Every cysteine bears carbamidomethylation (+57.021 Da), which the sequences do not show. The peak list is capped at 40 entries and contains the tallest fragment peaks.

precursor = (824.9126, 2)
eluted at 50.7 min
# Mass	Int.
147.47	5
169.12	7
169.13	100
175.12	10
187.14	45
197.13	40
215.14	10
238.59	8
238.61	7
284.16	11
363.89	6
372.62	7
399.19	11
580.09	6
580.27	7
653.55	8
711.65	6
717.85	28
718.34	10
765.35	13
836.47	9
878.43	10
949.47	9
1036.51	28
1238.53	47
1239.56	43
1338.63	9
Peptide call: TLPVSDSALNAFEER (firm, 99%)
Mods: none; Molecular formula: C71H113N19O26; Monoisotopic mass: 1647.8104 Da; Precursor mass error: +0.1 ppm; Intensity explained: 42%; Measured neutral mass: 1647.811 Da
Identified fragments: 175.12 y1 | 187.14 a2 | 197.13 b2-H2O | 215.14 b2 | 399.19 internal PVSD | 580.27 y4 | 717.85 y13++ | 765.35 y6 | 878.43 y7 | 949.47 y8 | 1036.51 y9

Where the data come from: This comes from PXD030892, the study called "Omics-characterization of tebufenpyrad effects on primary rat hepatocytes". The material is from Rattus norvegicus. The study examines how the pesticide and mitochondrial complex I inhibitor tebufenpyrad affects liver cells using proteomics. Primary rat hepatocytes were exposed for 24 hours to tebufenpyrad or a DMSO solvent control in triplicate, and both cell lysates and culture media (secretome) were analysed. The sample: treatment: vehicle (DMSO); dose: 0 µM (1% DMSO); time: 24 h. Digestion was done with trypsin. Instrument of acquisition: Q Exactive.